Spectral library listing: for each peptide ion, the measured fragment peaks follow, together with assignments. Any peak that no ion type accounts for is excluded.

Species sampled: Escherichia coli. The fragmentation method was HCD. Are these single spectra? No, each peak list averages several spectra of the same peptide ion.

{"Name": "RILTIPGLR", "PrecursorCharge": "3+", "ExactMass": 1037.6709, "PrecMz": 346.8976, "m_z": [74.06, 86.10, 112.09, 143.12, 155.08, 158.09, 171.11, 175.12, 183.15, 211.15, 221.64, 270.19, 288.20, 345.23, 383.28, 425.25, 442.28, 456.33, 466.32, 484.33, 569.42, 597.41], "intensity": [3.6, 100.0, 2.7, 2.2, 3.8, 2.1, 2.7, 12.7, 5.7, 2.7, 21.8, 2.4, 5.2, 12.1, 3.7, 3.4, 33.6, 5.0, 14.2, 19.0, 6.5, 2.7], "label": ["immonium T", "immonium L/I", "immonium R-NH3", "int GL-CO", "int PG", "y1-NH3+", "int GL", "y1+", "int IP-CO", "int IP", "y4++", "b2+", "y2+", "y3+", "b3+", "y4-NH3+", "y4+", "a4+", "b4-H2O+", "b4+", "a5+", "b5+"]}
Chance of being right: 0.99